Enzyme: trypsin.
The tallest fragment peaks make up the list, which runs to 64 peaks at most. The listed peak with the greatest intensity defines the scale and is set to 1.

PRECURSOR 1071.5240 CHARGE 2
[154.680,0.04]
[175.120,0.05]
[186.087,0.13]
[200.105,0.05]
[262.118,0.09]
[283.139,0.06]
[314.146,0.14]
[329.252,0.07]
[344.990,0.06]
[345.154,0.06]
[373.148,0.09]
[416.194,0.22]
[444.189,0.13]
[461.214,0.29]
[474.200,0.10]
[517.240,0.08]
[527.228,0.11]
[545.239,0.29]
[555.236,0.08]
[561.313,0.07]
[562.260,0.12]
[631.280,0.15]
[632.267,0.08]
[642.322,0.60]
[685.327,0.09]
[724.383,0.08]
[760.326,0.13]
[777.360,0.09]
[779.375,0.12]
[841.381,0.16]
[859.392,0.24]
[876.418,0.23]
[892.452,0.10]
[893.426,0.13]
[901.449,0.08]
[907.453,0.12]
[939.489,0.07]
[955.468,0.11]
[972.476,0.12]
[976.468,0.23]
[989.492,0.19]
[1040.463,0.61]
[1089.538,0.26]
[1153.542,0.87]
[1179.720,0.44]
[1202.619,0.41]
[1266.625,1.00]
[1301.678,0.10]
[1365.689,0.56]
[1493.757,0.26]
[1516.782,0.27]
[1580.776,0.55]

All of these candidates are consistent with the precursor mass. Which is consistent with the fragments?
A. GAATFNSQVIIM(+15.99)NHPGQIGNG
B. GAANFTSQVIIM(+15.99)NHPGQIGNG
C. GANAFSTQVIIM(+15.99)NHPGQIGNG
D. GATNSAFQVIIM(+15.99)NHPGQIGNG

Answer: B

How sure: 99%
Interpreted peaks: [(1266.625, "y12"), (1153.542, "y11"), (1040.463, "y10"), (642.322, "y7"), (1365.689, "y13"), (1580.776, "y15"), (1202.619, "y12-CH4SO"), (545.239, "b6-NH3"), (461.214, "b5"), (1516.782, "y15-CH4SO"), (1089.538, "y11-CH4SO"), (1493.757, "y14"), (859.392, "b9-NH3"), (876.418, "b9"), (989.492, "b10"), (631.280, "b7-H2O"), (314.146, "b4"), (444.189, "b5-NH3"), (760.326, "b8-NH3"), (186.087, "internal AN"), (893.426, "y9"), (562.260, "b6"), (779.375, "y8"), (972.476, "b10-NH3"), (262.118, "internal NF"), (777.360, "b8"), (632.267, "b7-NH3"), (283.139, "internal PGQ"), (200.105, "b3")]